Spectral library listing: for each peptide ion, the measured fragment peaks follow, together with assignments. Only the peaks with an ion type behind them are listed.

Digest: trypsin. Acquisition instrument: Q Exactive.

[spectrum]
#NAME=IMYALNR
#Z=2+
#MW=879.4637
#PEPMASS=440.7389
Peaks
112.0870;3.7 immonium R-NH3
136.0755;31.7 immonium Y
157.1331;4.9 int AL-CO
158.0922;6.8 y1-NH3
175.1186;30.3 y1
185.1279;4.2 int AL
207.1125;22.0 int YA-CO
217.1364;56.5 a2
228.1335;3.5 int LN
235.1073;14.4 int YA
245.1313;7.1 b2
267.1157;8.1 int MY-CO
272.1346;16.9 y2-NH3
289.1599;4.6 y2
295.1083;3.7 int MY
348.1912;1.8 int YAL
385.2183;6.2 y3-NH3
402.2442;11.0 y3
456.2572;1.3 y4-NH3
473.2822;30.8 y4
619.3209;7.1 y5-NH3
636.3440;100.0 y5
750.3563;1.4 y6-NH3
767.3865;36.5 y6
Estimated confidence: very high, 99%

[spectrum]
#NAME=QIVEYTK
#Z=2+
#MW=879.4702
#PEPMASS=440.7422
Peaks
101.0708;12.1 a1
101.1074;2.9 immonium K
102.0551;11.9 immonium E
129.1018;83.9 y1-H2O
130.0860;68.5 y1-NH3
136.0755;74.9 immonium Y
147.1126;84.1 y1
201.1230;25.5 int VE-CO
213.1592;5.0 int IV
214.1542;58.0 a2
224.1386;59.5 b2-H2O
225.1218;7.3 b2-NH3
229.1180;46.4 int VE
230.1487;24.8 y2-H2O
237.1219;17.2 int YT-CO
247.1067;7.3 int YT-H2O
248.1593;100.0 y2
265.1171;27.8 int YT
275.1013;3.8 int EY-H2O
293.1129;8.1 int EY
323.2059;26.5 b3-H2O
324.1918;3.7 b3-NH3
392.1791;10.0 int VEY
393.2103;11.9 y3-H2O
411.2221;70.0 y3
452.2501;73.7 b4-H2O
522.2572;48.4 y4-H2O
540.2662;64.6 y4
615.3112;19.3 b5-H2O
639.3307;73.9 y5
Estimated confidence: very high, 99%

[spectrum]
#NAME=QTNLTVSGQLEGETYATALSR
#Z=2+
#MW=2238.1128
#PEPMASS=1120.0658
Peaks
101.0718;3.9 a1
175.1190;10.4 y1
212.1030;5.0 b2-H2O
216.0988;4.7 int TN
228.1352;3.8 int NL
230.1131;14.0 b2
262.1528;2.6 y2
326.1487;3.2 b3-H2O
327.1302;14.3 b3-NH3
344.1558;10.0 b3
440.2138;4.7 b4-NH3
446.2725;7.0 y4
540.2806;4.0 b5-H2O
541.2612;7.3 b5-NH3
618.3591;7.1 y6
882.4672;6.3 y8
1068.5281;35.4 y10
1197.5696;20.8 y11
1310.6414;18.2 y12
1495.7140;15.1 y14
1582.7712;100.0 y15
1681.8159;24.1 y16
1782.8623;22.5 y17
Estimated confidence: very high, 99%

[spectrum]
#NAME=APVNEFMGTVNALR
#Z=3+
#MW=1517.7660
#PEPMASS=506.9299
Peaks
102.0554;5.0 immonium E
104.0529;31.4 immonium M
120.0806;100.0 immonium F
141.1017;12.7 a2
158.0918;9.4 y1-NH3
169.0971;12.9 b2
175.1182;52.5 y1
271.1754;7.1 y2-NH3
288.2007;6.8 y2
311.1698;19.6 int PVN
359.2402;15.9 y3
391.1593;10.3 int NEF
440.2122;9.1 int PVNE
456.2596;7.1 y4-NH3
473.2827;78.0 y4
511.2480;10.9 b5
572.3484;27.7 y5
658.3141;10.4 b6
673.3961;8.3 y6
730.4095;35.3 y7
843.4506;7.4 y8-H2O
844.4390;8.9 y8-NH3
Estimated confidence: very high, 99%